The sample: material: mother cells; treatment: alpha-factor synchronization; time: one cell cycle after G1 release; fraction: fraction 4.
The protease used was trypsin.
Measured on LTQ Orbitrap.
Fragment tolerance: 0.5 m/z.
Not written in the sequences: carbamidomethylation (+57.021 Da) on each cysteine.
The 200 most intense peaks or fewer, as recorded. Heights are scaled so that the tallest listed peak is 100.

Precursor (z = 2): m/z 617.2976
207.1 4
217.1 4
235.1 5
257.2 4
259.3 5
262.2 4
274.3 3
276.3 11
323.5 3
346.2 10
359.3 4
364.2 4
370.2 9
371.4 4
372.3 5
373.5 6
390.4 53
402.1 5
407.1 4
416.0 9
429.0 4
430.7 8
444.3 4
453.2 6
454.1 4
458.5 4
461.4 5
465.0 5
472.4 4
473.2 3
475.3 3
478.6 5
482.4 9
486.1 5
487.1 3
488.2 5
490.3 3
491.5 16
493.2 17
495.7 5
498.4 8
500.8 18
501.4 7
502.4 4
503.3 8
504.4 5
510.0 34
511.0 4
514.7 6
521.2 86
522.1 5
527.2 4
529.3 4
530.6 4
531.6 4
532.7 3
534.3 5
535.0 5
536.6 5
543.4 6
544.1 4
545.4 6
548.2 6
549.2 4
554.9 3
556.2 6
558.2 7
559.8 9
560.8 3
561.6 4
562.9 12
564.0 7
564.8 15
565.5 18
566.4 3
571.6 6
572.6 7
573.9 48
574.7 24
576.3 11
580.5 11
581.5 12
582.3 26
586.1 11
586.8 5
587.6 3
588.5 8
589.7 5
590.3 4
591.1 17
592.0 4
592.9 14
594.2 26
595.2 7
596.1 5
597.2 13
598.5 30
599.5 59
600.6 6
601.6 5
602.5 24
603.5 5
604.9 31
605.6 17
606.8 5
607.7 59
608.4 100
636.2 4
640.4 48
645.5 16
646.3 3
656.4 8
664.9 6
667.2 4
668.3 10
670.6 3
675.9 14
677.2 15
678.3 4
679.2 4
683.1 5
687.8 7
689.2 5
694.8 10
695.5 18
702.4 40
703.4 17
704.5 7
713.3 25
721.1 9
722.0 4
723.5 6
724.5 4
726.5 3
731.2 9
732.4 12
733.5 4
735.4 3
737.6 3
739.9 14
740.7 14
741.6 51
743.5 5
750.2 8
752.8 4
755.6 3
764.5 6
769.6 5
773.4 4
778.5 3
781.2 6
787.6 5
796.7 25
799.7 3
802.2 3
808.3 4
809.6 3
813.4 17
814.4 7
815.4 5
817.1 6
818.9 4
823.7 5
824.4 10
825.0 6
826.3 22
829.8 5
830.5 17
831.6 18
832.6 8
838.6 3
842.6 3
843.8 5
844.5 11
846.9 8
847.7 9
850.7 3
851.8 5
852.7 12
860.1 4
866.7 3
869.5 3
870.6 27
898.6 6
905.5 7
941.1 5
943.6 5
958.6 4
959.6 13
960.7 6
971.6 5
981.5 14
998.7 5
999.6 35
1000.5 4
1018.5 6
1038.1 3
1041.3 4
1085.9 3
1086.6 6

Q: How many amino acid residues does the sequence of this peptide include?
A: 10 residues long.

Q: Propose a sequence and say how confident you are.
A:
1. FSEETLMNTR[Label:13C(6)]	0.98

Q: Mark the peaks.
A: parent-H2O(2+) 608.4, y6 741.6, y5 640.4, y8 999.6, y7 870.6, b5 594.2, b4 493.2, y8-H2O 981.5, b5-H2O 576.3, b3-H2O 346.2, b5 isotope 595.2, y9 1086.6, b2 235.1, b3 364.2, b2-H2O 217.1, y8 isotope 1000.5, b4-H2O 475.3

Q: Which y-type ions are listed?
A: y5, y6, y7, y8 and y9.

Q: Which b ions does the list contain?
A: b2, b3, b4 and b5.

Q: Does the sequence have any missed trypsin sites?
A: None were missed.